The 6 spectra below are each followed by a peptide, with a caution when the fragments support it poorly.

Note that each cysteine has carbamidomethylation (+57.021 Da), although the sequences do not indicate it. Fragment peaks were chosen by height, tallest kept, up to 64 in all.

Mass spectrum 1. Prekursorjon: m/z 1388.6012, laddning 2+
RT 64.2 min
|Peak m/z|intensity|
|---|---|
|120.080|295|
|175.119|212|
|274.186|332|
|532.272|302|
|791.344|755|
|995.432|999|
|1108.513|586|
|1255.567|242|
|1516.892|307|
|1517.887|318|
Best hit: AVFGESGGGGGSGEDEQFLGFGSDEEVR
How sure: tentative
Annotated peaks: 175.119 = y1+ | 274.186 = y2+ | 532.272 = y4+ | 791.344 = y7+ | 995.432 = y9+ | 1108.513 = y10+ | 1255.567 = y11+ | 120.080 = Imm-F

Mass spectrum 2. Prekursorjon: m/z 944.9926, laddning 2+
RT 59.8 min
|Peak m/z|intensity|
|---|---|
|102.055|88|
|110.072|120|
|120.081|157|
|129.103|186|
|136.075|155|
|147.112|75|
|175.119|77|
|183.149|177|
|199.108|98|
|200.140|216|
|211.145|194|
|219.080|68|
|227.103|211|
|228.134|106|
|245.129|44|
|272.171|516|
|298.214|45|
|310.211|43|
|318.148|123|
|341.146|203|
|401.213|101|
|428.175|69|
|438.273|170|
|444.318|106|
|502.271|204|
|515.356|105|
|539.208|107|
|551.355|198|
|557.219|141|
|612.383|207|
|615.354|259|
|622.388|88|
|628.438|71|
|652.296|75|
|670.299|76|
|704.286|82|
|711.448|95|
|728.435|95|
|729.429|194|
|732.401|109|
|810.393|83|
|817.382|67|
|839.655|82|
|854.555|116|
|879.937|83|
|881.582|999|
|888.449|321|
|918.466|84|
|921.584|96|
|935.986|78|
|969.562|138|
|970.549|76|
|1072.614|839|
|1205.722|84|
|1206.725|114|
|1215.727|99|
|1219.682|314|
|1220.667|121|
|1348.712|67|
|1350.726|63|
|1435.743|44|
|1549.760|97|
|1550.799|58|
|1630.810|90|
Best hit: IPENSEFPFVSLKEPR
How sure: confident
Modifications: none
Annotated peaks: 175.119 = y1+ | 272.171 = y2+ | 401.213 = y3+ | 729.429 = y6+ | 1072.614 = y9+ | 1219.682 = y10+ | 1348.712 = y11+ | 1435.743 = y12+ | 888.449 = y15++ | 211.145 = b2+ | 670.299 = b6+ | 817.382 = b7+ | 879.937 = y15-NH3++ | 652.296 = b6-H2O+ | 183.149 = a2+ | 935.986 = prec-H2O++ | 341.146 = internal-PEN | 428.175 = internal-PENS | 557.219 = internal-PENSE | 704.286 = internal-PENSEF | 102.055 = Imm-E | 120.081 = Imm-F

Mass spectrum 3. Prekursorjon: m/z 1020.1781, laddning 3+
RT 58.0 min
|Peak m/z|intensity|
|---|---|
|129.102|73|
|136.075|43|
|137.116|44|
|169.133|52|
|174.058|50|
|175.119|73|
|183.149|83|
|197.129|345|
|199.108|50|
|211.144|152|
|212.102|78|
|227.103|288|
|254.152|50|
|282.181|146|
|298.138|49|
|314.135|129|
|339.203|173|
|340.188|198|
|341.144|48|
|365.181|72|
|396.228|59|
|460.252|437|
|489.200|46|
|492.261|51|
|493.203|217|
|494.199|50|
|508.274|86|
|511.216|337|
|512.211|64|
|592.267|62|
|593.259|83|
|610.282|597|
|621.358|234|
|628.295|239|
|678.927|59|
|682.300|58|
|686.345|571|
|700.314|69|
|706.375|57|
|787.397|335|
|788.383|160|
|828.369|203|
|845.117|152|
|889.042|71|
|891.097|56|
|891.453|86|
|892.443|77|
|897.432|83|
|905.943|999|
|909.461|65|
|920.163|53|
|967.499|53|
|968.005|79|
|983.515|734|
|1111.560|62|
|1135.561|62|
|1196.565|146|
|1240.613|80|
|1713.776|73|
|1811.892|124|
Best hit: NPESTVPIAPELPPSTSTEQPVTPEPTSR
How sure: fairly confident
Modifications: none
Annotated peaks: 175.119 = y1+ | 460.252 = y4+ | 686.345 = y6+ | 787.397 = y7+ | 983.515 = y9+ | 492.261 = y9++ | 1111.560 = y10+ | 1240.613 = y11+ | 905.943 = y17++ | 212.102 = b2+ | 341.144 = b3+ | 628.295 = b6+ | 909.461 = b9+ | 1135.561 = b11+ | 897.432 = y17-NH3++ | 511.216 = b5-H2O+ | 610.282 = b6-H2O+ | 891.453 = b9-H2O+ | 892.443 = b9-NH3+ | 169.133 = internal-VP-CO | 183.149 = internal-PI-CO | 197.129 = internal-VP | 199.108 = internal-TP | 211.144 = internal-PI | 227.103 = internal-PE | 282.181 = internal-PIA | 298.138 = internal-APE | 314.135 = internal-PES | 340.188 = internal-PEL | 508.274 = internal-PIAPE | 621.358 = internal-PIAPEL

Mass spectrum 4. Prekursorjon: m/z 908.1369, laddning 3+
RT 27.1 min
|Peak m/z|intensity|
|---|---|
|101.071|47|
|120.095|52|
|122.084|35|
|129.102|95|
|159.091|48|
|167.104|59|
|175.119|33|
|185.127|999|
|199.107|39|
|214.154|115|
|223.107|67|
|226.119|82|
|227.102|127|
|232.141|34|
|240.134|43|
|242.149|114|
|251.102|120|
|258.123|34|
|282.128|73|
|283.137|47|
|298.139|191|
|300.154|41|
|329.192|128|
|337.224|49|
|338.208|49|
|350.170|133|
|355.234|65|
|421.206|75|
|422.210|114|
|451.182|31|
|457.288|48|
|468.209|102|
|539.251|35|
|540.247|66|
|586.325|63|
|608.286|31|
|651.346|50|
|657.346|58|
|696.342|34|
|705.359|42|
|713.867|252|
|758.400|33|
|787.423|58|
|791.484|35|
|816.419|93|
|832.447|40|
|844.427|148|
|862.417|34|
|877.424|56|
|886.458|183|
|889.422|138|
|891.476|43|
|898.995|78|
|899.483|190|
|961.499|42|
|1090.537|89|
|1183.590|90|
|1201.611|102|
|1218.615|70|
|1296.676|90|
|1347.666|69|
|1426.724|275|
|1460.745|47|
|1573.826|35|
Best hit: KEVTQATQPEAIPQGTNITEEKPGR
How sure: confident
Modifications: none
Annotated peaks: 175.119 = y1+ | 232.141 = y2+ | 329.192 = y3+ | 457.288 = y4+ | 816.419 = y7+ | 1201.611 = y11+ | 1426.724 = y13+ | 713.867 = y13++ | 586.325 = b5+ | 657.346 = b6+ | 758.400 = b7+ | 886.458 = b8+ | 1183.590 = b11+ | 1296.676 = b12+ | 705.359 = y13-NH3++ | 240.134 = b2-H2O+ | 283.137 = internal-PQG | 298.139 = internal-PEA | 101.071 = Imm-Q

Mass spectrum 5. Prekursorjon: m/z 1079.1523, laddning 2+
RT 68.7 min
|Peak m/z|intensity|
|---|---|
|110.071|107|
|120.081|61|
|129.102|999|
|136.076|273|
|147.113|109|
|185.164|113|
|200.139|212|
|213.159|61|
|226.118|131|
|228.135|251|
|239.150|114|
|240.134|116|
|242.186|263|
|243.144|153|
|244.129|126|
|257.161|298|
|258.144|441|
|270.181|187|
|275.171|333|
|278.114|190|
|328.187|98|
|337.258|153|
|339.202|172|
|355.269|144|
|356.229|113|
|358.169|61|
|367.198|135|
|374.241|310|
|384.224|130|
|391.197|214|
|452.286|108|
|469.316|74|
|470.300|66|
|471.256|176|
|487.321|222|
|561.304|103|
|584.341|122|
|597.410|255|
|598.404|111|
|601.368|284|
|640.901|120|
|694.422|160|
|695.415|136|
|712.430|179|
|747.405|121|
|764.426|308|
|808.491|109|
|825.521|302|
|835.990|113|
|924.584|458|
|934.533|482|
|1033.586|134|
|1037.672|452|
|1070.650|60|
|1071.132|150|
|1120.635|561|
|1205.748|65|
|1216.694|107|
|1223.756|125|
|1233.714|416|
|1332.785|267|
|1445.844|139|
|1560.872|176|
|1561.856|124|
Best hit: LKLNKDIVISVGIYNLVQK
How sure: confident
Modifications: none
Annotated peaks: 147.113 = y1+ | 275.171 = y2+ | 374.241 = y3+ | 487.321 = y4+ | 601.368 = y5+ | 764.426 = y6+ | 934.533 = y8+ | 1033.586 = y9+ | 1120.635 = y10+ | 1233.714 = y11+ | 1332.785 = y12+ | 1445.844 = y13+ | 1560.872 = y14+ | 242.186 = b2+ | 355.269 = b3+ | 469.316 = b4+ | 597.410 = b5+ | 712.430 = b6+ | 825.521 = b7+ | 924.584 = b8+ | 1037.672 = b9+ | 1223.756 = b11+ | 640.901 = b12++ | 835.990 = b15++ | 129.102 = y1-H2O+ | 257.161 = y2-H2O+ | 258.144 = y2-NH3+ | 356.229 = y3-H2O+ | 470.300 = y4-NH3+ | 584.341 = y5-NH3+ | 747.405 = y6-NH3+ | 1216.694 = y11-NH3+ | 337.258 = b3-H2O+ | 452.286 = b4-NH3+ | 694.422 = b6-H2O+ | 695.415 = b6-NH3+ | 808.491 = b7-NH3+ | 1205.748 = b11-H2O+ | 1070.650 = prec-NH3++ | 185.164 = internal-IV-CO | 200.139 = internal-LN-CO | 213.159 = internal-IV | 228.135 = internal-LN | 243.144 = internal-NK | 244.129 = internal-KD | 270.181 = internal-VGI | 278.114 = internal-YN | 328.187 = internal-DIV | 358.169 = internal-NKD | 391.197 = internal-IYN | 471.256 = internal-LNKD | 136.076 = Imm-Y

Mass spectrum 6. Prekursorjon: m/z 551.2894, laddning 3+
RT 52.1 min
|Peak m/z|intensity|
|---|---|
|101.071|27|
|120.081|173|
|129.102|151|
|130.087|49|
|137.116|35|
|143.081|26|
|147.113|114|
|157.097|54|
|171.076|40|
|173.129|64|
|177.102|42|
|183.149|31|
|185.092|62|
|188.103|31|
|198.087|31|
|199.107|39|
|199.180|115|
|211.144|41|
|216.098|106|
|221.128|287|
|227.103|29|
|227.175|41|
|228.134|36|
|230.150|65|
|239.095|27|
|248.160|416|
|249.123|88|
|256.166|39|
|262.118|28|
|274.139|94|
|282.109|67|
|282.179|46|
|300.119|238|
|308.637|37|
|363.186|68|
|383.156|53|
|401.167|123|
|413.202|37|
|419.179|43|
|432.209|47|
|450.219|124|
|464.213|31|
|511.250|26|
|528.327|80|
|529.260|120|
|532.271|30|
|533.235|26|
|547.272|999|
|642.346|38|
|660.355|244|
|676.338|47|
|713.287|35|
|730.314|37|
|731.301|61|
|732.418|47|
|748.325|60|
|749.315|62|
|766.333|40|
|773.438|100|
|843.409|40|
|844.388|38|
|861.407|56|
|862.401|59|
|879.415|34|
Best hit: TFNTSTGGLLLPSDTK
How sure: confident
Modifications: none
Annotated peaks: 147.113 = y1+ | 248.160 = y2+ | 363.186 = y3+ | 450.219 = y4+ | 547.272 = y5+ | 274.139 = y5++ | 660.355 = y6+ | 773.438 = y7+ | 249.123 = b2+ | 464.213 = b4+ | 766.333 = b8+ | 879.415 = b9+ | 129.102 = y1-H2O+ | 130.087 = y1-NH3+ | 230.150 = y2-H2O+ | 432.209 = y4-H2O+ | 529.260 = y5-H2O+ | 642.346 = y6-H2O+ | 533.235 = b5-H2O+ | 748.325 = b8-H2O+ | 749.315 = b8-NH3+ | 861.407 = b9-H2O+ | 221.128 = a2+ | 157.097 = internal-PS-CO | 183.149 = internal-LP-CO | 185.092 = internal-PS | 188.103 = internal-NT-CO | 198.087 = internal-NT-H2O | 199.180 = internal-LL-CO | 211.144 = internal-LP | 216.098 = internal-NT | 227.175 = internal-LL | 228.134 = internal-GGL | 262.118 = internal-FN | 282.109 = internal-PSD-H2O | 300.119 = internal-PSD | 401.167 = internal-PSDT | 413.202 = internal-LPSD | 120.081 = Imm-F

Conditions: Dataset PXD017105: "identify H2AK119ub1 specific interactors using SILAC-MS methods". Taxon: Homo sapiens. Sample details: strain: HEK293T; material: nuclear extract pull-down; extract: mononucleosome pull-down, in-gel digest; bait: H2AK119ub1 mononucleosome and unmodified H2A mononucleosome mixed. Peptides were generated by digestion with trypsin. Which instrument and fragmentation? Q Exactive and HCD.